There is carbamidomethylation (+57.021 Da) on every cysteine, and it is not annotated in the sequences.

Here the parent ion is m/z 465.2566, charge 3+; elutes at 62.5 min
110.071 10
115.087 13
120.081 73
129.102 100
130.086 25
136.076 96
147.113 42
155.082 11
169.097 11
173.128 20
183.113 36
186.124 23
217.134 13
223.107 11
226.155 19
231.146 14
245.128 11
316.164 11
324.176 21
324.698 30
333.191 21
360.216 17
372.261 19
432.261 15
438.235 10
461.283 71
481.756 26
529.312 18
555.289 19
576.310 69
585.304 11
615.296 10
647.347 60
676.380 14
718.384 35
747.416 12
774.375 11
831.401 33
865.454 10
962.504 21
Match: VGKFPFAAN(deam)SRAK (prob. 0.99)
Mods: deamidation on N9; Precursor error: -2.4 ppm; Matched intensity: 66%; Backbone bonds with an ion: 8 of 12; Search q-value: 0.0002; From protein: Dihydrolipoyl dehydrogenase, mitochondrial (DLD, P09622)
Fragment annotation: a2 = 129.102 | F immonium = 120.081 | y4 = 461.283 | y5 = 576.310 | y6 = 647.347 | y1 = 147.113 | y7 = 718.384 | y9++ = 481.756 | y1-NH3 = 130.086 | internal-GK = 186.124 | y6++ = 324.176 | y9 = 962.504 | internal-GKF = 333.191 | y10++ = 555.289 | b5 = 529.312 | b4 = 432.261 | b6 = 676.380 | y4++ = 231.146 | internal-FP-CO = 217.134 | b7 = 747.416 | internal-FP = 245.128 | internal-PFA = 316.164 | y8 = 865.454

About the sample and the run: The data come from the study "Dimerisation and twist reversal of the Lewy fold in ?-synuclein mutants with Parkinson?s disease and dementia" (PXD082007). Species sampled: Homo sapiens. Recorded for this sample: material: brain; extract: sarkosyl-insoluble fraction; clinical group: Parkinson's disease; method: label-free LC-MS/MS, Q Exactive Plus. Cleavage enzyme: trypsin. Ion dissociation was performed by HCD.